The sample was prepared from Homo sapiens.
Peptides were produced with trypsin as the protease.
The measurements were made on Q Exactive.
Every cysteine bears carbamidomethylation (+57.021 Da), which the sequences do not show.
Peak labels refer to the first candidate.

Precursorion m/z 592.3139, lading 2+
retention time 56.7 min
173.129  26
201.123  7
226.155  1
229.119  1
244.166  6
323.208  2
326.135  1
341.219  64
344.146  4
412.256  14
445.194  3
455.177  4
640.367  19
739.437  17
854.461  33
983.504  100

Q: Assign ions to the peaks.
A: 244.166 [y2 +PK] | 341.219 [y3 +P] | 412.256 [y4 +A] | 640.367 [y6 +EV] | 739.437 [y7 +V] | 854.461 [y8 +D] | 983.504 [y9 +E] | 201.123 [b2 +SI] | 445.194 [b4 +ED] | 226.155 [y2-H2O] | 323.208 [y3-H2O] | 173.129 [a2] | 229.119 [int. VE] | 326.135 [int. EDV-H2O] | 344.146 [int. EDV]

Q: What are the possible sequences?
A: SIEDVEVAPPK (prob. 0.99)

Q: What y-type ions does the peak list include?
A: y2, y3, y4, y6, y7, y8 and y9.